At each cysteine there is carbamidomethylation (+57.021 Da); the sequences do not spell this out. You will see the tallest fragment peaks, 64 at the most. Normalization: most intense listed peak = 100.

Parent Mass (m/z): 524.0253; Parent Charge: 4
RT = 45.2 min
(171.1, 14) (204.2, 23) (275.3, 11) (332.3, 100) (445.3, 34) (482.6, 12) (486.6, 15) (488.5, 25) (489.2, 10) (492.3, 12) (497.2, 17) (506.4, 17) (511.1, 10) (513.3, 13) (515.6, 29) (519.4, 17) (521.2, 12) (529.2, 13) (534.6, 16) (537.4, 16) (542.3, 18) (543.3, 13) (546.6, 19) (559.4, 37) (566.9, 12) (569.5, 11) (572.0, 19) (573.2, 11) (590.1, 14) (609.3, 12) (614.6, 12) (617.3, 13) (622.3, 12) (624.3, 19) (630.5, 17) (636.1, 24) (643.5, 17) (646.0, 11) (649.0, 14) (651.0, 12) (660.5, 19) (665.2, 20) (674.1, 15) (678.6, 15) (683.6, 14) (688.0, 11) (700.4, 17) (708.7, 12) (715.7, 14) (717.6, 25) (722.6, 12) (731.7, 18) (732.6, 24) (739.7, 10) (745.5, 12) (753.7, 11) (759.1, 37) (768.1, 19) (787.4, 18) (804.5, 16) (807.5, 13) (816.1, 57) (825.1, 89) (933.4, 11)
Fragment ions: y2 +GK at 204.2; y3 +A at 275.3; y4 +G at 332.3; y5 +I at 445.3; y6 +N at 559.4; y7 +T at 660.5; y9 +SG at 804.5; b2 +AV at 171.1; b9^2 at 515.6; b10^2 +L at 572.0; b14^2 at 768.1; b15^2 +N at 825.1; y6-17 at 542.3; y7-17 at 643.5; b14-18^2 at 759.1; b15-18^2 at 816.1; y8 or b13^2 at 717.6
Proposed sequence: AVNQDKKNMLFSGTNIGAGK
Estimated confidence: 0.99
Modified residues: none
Molecular formula: C89H149N27O29S
Error: -0.7 ppm
Explained intensity: 45%
Cleavages seen: 10 of 19
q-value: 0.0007
Organism: Pogona vitticeps
Order not fixed by the main ion series: A1-V2, N3-M9, S12-G13, G19-K20

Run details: This one is from Pogona vitticeps. The study profiles transcriptome and proteome changes across the hibernation season in a reptile, the central bearded dragon. Brain, heart and skeletal muscle were taken from three male animals per time point; proteomics compared late hibernation with 2 months post-arousal using label-free quantification. The proteins underwent trypsin digestion. Measured on Orbitrap Fusion Lumos. Fragment tolerance: 0.5 m/z.